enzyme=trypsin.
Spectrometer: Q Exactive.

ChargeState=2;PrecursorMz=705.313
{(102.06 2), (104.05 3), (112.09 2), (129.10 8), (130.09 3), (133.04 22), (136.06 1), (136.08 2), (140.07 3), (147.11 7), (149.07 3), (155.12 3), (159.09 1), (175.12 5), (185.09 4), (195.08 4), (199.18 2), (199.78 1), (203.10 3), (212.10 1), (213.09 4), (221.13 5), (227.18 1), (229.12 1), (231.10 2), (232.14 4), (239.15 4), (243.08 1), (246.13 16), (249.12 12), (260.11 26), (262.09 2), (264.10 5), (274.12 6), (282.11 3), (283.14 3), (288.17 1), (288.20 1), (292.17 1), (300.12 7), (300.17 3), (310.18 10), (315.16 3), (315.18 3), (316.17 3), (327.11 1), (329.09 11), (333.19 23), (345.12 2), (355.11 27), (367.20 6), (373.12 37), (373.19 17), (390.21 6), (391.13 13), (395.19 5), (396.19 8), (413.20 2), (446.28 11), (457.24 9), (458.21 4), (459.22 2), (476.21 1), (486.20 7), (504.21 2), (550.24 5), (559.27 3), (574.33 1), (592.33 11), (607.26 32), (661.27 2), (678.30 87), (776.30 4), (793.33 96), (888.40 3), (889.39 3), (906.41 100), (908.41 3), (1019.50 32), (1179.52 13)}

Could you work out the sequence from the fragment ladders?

The precursor m/z of 705.313 at charge 2+ translates to a neutral mass of 1408.611 Da.

From the C-terminus, the y series, with water plus one proton (19.018) as its origin:
y1 175.12: +156.10 = R
y2 232.14: +57.02 = G
y3 333.19: +101.05 = T
y4 390.21: +57.02 = G
y5 550.24: +160.03 = C(+57.02)
y6 607.26: +57.02 = G
y7 678.30: +71.04 = A
y8 793.33: +115.03 = D
y9 906.41: +113.08 = L/I
y10 1019.50: +113.09 = L/I
y11 1179.52: +160.02 = C(+57.02)
Between the last y ion and the whole peptide (MH+): 230.10 = a gap that could be E + T, or M + V

From the N-terminus, the b series, with one proton (1.007) as its origin:
b2 231.10: +230.09 = a gap that could be E + T, or M + V
b3 391.13: +160.03 = C(+57.02)
b4 504.21: +113.08 = L/I

Putting the steps together: <gap 230.09>C[+57.0215]LLDAGC[+57.0215]GTGR. This is not a full sequence. I and L are not distinguished.

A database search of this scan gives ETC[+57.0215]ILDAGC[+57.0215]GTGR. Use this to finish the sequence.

ET weighs 230.090, for the gap of 230.09.
Its calculated mass is 1408.607 Da, and the precursor gives 1408.611.

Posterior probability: 99%
Fragment assignments: 175.12 y_1, 232.14 y_2, 333.19 y_3, 390.21 y_4, 550.24 y_5, 607.26 y_6, 678.30 y_7, 793.33 y_8, 906.41 y_9, 1019.50 y_10, 1179.52 y_11, 231.10 b_2, 391.13 b_3, 504.21 b_4, 316.17 y_3-NH3, 661.27 y_7-NH3, 776.30 y_8-NH3, 888.40 y_9-H2O, 889.39 y_9-NH3, 213.09 b_2-H2O, 373.12 b_3-H2O, 486.20 b_4-H2O, 102.06 a_1, 203.10 a_2, 476.21 a_4, 199.18 internal IL-CO, 227.18 internal IL, 229.12 internal LD, 246.13 internal C[+57.0215]I-CO, 262.09 internal TC[+57.0215], 274.12 internal C[+57.0215]I, 112.09 immonium R-NH3, 133.04 immonium C(cam)